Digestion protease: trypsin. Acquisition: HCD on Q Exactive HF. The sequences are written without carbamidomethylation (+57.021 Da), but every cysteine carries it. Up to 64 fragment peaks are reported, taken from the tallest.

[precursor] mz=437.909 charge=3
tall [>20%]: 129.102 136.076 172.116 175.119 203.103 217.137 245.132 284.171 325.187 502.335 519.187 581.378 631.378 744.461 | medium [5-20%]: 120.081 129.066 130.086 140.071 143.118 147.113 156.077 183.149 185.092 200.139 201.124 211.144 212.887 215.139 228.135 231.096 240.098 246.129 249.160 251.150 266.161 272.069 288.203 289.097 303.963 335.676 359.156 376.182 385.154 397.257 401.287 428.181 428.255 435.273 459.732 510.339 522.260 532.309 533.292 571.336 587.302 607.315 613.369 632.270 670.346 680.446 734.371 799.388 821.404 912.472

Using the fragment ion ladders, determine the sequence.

The precursor, m/z 437.909 with charge state 3+, has neutral mass 1310.705 Da.

The y-ion series, read from the C-terminus, with a start of 19.018 (water plus a proton):
y1 147.113: +128.095 = K
y2 284.171: +137.058 = H
y3 397.257: +113.086 = L/I
y4 510.339: +113.082 = L/I
y5 581.378: +71.039 = A
y6 680.446: +99.068 = V
Beyond the last y ion, up to the whole peptide (MH+): 631.27 = a gap of unknown composition

b ladder as read from the N-terminus, with a proton (1.007) as the base:
b2 231.096: +230.089 = possibly E + T
b3 359.156: +128.060 = Q
b4 519.187: +160.031 = C(+57.02)
b5 632.270: +113.083 = L/I

So far the sequence reads {230.089}QCLVALLHK, with masses in place of the unread parts. L stands for leucine or isoleucine, which have the same mass.

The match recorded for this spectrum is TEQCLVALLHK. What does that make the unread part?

230.089 = TE (calculated 230.090)
Total: 1310.702 Da calculated, 1310.705 Da from the precursor.

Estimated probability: 99%
Peaks accounted for:
* 129.102 = y1-H2O
* 130.086 = y1-NH3
* 147.113 = y1
* 203.103 = a2
* 231.096 = b2
* 266.161 = y2-H2O
* 284.171 = y2
* 359.156 = b3
* 397.257 = y3
* 435.273 = internal-ALLH
* 510.339 = y4
* 519.187 = b4
* 581.378 = y5
* 632.270 = b5
* 680.446 = y6
Likely also present: MLETILR, 2+, precursor 438.26. Ions: y1 175.119, b2 245.132, y2 288.203, y3 401.287, y4 502.335, y5 631.378, y6 744.461